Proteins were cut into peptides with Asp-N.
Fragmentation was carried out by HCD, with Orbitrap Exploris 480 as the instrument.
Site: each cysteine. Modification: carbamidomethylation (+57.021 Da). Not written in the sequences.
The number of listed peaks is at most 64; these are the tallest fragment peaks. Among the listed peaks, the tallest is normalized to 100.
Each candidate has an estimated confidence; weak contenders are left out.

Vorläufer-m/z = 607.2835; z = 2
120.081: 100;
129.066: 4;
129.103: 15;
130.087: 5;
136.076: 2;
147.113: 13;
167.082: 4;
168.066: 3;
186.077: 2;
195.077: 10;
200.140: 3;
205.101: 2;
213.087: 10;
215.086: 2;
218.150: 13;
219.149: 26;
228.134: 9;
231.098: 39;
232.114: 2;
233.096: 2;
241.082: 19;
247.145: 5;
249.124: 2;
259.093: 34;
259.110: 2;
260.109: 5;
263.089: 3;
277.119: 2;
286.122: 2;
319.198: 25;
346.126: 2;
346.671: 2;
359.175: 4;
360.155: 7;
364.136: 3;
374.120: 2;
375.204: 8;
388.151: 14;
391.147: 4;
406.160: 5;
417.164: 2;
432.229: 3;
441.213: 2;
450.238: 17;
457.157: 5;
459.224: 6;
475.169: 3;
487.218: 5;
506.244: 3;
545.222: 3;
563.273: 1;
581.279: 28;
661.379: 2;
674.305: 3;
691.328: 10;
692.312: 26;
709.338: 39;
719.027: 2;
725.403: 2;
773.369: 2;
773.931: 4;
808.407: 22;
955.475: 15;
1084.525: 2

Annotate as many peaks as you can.
147.113 [y1 +K], 218.150 [y2 +A], 319.198 [y3 +T], 450.238 [y4 +M], 581.279 [y5 +M], 709.338 [y6 +Q], 808.407 [y7 +V], 955.475 [y8 +F], 1084.525 [y9 +E], 259.093 [b2 +EE], 406.160 [b3 +F], 129.103 [y1-H2O], 130.087 [y1-NH3], 200.140 [y2-H2O], 432.229 [y4-H2O], 563.273 [y5-H2O], 691.328 [y6-H2O], 692.312 [y6-NH3], 241.082 [b2-H2O], 388.151 [b3-H2O], 487.218 [b4-H2O], 231.098 [a2], 205.101 [internal MT-CO], 215.086 [internal MT-H2O], 219.149 [internal FV-CO], 228.134 [internal VQ], 232.114 [internal QM-CO], 233.096 [internal MT], 247.145 [internal FV], 249.124 [internal EF-CO], 259.110 [internal EF-H2O], 260.109 [internal QM], 263.089 [internal MM], 277.119 [internal EF], 346.126 [internal MMT-H2O], 359.175 [internal VQM], 364.136 [internal MMT], 375.204 [internal FVQ], 391.147 [internal QMM], 506.244 [internal FVQM], 120.081 [F immonium]

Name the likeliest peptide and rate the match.
EEFVQMMTAK (prob. 0.99)

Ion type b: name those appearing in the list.
b2 and b3.

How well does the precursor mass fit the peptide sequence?
The computed m/z is 607.2832; the error is therefore +0.5 ppm.

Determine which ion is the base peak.
mz=120.081; ion=F immonium; description=the immonium ion of phenylalanine